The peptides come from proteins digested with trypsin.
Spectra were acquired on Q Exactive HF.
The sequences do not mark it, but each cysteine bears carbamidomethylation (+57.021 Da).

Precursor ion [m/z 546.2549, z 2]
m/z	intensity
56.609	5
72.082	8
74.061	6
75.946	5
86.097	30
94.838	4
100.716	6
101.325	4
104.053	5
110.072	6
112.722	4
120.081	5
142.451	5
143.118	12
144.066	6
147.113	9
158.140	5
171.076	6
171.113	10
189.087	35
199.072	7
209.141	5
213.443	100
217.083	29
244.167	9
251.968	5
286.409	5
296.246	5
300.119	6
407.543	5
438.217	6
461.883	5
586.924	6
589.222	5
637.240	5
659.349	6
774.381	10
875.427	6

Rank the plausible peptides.
DTTDFDHIK
Confidence in the match: 99%

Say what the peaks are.
74.061 Imm-T, 86.097 Imm-L/I, 110.072 Imm-H, 120.081 Imm-F, 147.113 y1, 189.087 a2, 199.072 b2-H2O, 217.083 b2, 300.119 b3-H2O, 438.217 y7++, 659.349 y5, 774.381 y6, 875.427 y7

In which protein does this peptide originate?
Glutathione S-transferase omega-like 2 (CNAG_01893, J9VZJ8), residues 322 to 330.

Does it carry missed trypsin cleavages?
No missed cleavages.

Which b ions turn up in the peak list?
b2.